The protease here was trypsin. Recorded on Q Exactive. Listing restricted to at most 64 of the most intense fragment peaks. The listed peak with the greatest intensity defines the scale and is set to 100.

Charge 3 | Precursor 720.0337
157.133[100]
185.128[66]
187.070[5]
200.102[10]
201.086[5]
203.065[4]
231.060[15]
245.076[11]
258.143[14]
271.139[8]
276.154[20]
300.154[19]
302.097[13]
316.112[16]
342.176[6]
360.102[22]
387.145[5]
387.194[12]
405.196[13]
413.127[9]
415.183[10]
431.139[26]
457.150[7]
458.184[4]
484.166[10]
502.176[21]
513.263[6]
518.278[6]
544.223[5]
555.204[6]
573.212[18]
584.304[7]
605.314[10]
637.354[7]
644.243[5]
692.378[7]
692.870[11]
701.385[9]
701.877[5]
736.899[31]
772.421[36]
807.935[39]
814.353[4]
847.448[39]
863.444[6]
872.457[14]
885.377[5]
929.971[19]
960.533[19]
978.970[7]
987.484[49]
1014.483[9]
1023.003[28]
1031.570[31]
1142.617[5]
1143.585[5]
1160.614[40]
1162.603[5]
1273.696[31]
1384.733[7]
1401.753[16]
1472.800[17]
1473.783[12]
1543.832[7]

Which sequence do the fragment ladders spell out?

In neutral form, the 3+ precursor at m/z 720.0337 has a mass of 2157.079 Da.

y ladder from the C-terminus, baseline water + proton = 19.018:
y2 276.154: +257.136 = tentatively A + W, or E + K, or R + T, order unknown
y3 405.196: +129.042 = E
y4 518.278: +113.082 = L/I
y5 605.314: +87.036 = S
y7 847.448: +242.134 = tentatively E + L/I, or K + N, order unknown
y8 960.533: +113.085 = L/I
y9 1031.570: +71.037 = A
y10 1160.614: +129.044 = E
y11 1273.696: +113.082 = L/I
y12 1401.753: +128.057 = Q
y13 1472.800: +71.047 = A
y14 1543.832: +71.032 = A
Remaining mass between the last y ion and MH+: 614.25 = an open gap

b ladder (N-terminus first), start = proton (1.007):
b2 185.128: +184.121 = tentatively A + L/I, order unknown
b3 300.154: +115.026 = D
b4 415.183: +115.029 = D
b5 544.223: +129.040 = E

Across the two ladders, b 544.223 to the complement of y 1543.832: 71.04 = A

That gives (184.121 Da)DDEAAAQLEAL(242.134 Da)SLE(257.136 Da); these steps do not settle the rest. L = Leu or Ile.

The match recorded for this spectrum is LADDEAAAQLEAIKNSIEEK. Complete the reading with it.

- LA: calculated 184.121, observed 184.121
- KN: calculated 242.138, observed 242.134
- EK: calculated 257.138, observed 257.136
Whole peptide: calculated 2157.080 Da, measured 2157.079.

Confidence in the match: 99%
Fragment matches: a2 = 157.133 | b2 = 185.128 | internal AD = 187.070 | internal AQ = 200.102 | internal EA = 201.086 | internal DD-CO = 203.065 | internal DD = 231.060 | internal DE = 245.076 | y2-H2O = 258.143 | internal AAQ = 271.139 | y2 = 276.154 | b3 = 300.154 | internal ADD = 302.097 | internal DEA = 316.112 | internal AAAQ = 342.176 | internal DDE = 360.102 | y3 = 405.196 | b4 = 415.183 | internal ADDE = 431.139 | y4 = 518.278 | b5 = 544.223 | y5 = 605.314 | y11²⁺ = 637.354 | y12-H2O²⁺ = 692.378 | y12-NH3²⁺ = 692.870 | y12²⁺ = 701.385 | y13²⁺ = 736.899 | y14²⁺ = 772.421 | y15²⁺ = 807.935 | y7 = 847.448 | y16-H2O²⁺ = 863.444 | y16²⁺ = 872.457 | y17²⁺ = 929.971 | y8 = 960.533 | y18-NH3²⁺ = 978.970 | y18²⁺ = 987.484 | y19-NH3²⁺ = 1014.483 | y19²⁺ = 1023.003 | y9 = 1031.570 | y10-NH3 = 1143.585 | y10 = 1160.614 | y11 = 1273.696 | y12-NH3 = 1384.733 | y12 = 1401.753 | y13 = 1472.800 | y14 = 1543.832